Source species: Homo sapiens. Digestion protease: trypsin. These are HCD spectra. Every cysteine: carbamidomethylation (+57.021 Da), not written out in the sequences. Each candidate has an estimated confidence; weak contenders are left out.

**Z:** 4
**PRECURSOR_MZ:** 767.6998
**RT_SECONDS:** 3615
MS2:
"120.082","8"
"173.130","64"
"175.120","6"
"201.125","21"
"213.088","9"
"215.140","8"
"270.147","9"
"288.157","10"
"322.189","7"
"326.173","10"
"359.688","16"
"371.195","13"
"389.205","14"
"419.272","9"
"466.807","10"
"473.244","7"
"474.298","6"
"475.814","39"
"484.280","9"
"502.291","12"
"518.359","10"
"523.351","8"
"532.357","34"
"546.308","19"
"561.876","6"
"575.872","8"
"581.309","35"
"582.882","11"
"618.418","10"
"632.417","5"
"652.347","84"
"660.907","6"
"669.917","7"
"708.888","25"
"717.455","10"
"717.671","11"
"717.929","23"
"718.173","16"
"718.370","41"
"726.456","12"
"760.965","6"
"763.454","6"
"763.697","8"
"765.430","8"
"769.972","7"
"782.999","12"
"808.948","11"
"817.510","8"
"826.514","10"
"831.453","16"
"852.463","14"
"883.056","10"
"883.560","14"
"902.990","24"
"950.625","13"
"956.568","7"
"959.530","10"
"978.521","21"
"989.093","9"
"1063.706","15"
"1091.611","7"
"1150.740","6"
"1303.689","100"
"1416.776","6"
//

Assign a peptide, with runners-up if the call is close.
SLPALRGKLTIITSSLIPDIFIHGFTTR
ID confidence: confident, 99%

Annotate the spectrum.
ion	m/z
y11	1303.689
y11++	652.347
a2	173.130
y6	718.370
y5	581.309
y12++	708.888
y16++	902.990
b2	201.125
y8	978.521
y9++	546.308
y6++	359.688
y7	831.453
internal ITSS	389.205
y15++	852.463
b17++ M+1	883.560
b14++	726.456
y14++	808.948
y26++++	717.671
internal SSL	288.157
internal IPD	326.173
b14-H2O++	717.455
b17++	883.056
y17++	959.530
b16++	826.514
internal PD	213.088
b19++	989.093
internal SSL-H2O	270.147
imm F	120.082
b16-H2O++	817.510
y13++	765.430
b11++	575.872
internal LT	215.140
y26+++	956.568
internal PDIF	473.244
b15++	769.972
y9	1091.611
prec-NH3++++	763.454
b15-H2O++	760.965
y12	1416.776
y1	175.120
b11	1150.740
b12++	632.417